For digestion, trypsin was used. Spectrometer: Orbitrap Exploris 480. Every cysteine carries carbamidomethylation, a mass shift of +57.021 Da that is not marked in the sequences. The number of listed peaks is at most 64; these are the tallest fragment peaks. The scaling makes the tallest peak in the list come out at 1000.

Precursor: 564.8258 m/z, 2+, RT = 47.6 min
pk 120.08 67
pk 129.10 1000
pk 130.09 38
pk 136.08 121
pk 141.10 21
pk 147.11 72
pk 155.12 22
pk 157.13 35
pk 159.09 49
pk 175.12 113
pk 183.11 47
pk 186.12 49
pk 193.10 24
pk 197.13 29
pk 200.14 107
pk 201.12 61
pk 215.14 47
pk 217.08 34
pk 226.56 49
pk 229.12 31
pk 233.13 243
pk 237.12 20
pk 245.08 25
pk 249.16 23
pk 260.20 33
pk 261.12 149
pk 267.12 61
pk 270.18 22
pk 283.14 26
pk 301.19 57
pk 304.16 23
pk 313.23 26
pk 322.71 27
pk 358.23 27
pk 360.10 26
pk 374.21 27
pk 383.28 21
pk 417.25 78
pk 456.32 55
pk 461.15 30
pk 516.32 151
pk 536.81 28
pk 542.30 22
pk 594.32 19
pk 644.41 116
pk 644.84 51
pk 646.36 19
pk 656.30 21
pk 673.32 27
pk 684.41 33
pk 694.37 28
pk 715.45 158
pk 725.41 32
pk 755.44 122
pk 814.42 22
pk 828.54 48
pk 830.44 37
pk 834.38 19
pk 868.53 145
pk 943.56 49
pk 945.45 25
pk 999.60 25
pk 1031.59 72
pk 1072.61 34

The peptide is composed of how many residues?
A total of 10 residues.

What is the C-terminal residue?
K, lysine.

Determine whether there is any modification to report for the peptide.
None to report.

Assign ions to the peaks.
147.11: y1+, 260.20: y2+, 456.32: y4+, 684.41: y6+, 755.44: y7+, 868.53: y8+, 1031.59: y9+, 261.12: b2+, 374.21: b3+, 129.10: y1-H2O+, 130.09: y1-NH3+, 233.13: a2+, 136.08: immonium Y

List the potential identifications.
1) PYIANNPVLK (confidence 99%)

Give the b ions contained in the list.
b2 and b3.

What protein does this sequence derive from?
ABC-type sugar transport system, periplasmic component (Ferpe_1216, H9UCR1), residues 212 to 221.

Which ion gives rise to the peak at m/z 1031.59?
The m/z 1031.59 peak is y9+, meaning the last 9 residues (YIANNPVLK), charge 1+.